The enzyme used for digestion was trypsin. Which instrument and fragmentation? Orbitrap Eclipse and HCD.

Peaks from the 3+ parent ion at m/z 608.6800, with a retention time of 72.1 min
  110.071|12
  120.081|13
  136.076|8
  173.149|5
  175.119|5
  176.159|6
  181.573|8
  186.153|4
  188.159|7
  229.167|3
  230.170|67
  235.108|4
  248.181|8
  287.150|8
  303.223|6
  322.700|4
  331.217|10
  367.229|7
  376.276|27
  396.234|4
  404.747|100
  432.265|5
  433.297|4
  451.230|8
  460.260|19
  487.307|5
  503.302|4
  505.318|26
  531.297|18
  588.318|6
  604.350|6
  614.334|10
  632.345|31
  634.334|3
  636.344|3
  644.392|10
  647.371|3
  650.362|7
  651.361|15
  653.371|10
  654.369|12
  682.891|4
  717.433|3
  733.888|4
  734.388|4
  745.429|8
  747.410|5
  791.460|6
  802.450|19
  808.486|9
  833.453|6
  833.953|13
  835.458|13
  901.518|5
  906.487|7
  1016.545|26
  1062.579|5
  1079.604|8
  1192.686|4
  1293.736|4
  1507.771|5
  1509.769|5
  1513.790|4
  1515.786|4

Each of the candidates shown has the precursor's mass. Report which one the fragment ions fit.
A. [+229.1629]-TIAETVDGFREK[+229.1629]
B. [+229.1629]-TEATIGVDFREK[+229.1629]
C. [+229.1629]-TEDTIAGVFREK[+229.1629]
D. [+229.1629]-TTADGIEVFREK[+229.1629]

B, that is, [+229.1629]-TEATIGVDFREK[+229.1629]. The matched b and y ions number 10 for A, 18 for B, 9 for C and 9 for D.

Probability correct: 99%
Fragment assignments:
376.276 → y1
505.318 → y2
808.486 → y4
404.747 → y4++
1079.604 → y7
1192.686 → y8
1293.736 → y9
647.371 → y9++
682.891 → y10++
747.410 → y11++
331.217 → b1
460.260 → b2
531.297 → b3
632.345 → b4
745.429 → b5
802.450 → b6
901.518 → b7
1016.545 → b8
487.307 → y2-H2O
644.392 → y3-NH3
322.700 → y3-NH3++
791.460 → y4-NH3
396.234 → y4-NH3++
906.487 → y5-NH3
1062.579 → y7-NH3
614.334 → b4-H2O
651.361 → b10-H2O++
303.223 → a1
432.265 → a2
503.302 → a3
604.350 → a4
717.433 → a5
120.081 → F immonium
230.170 → intact tag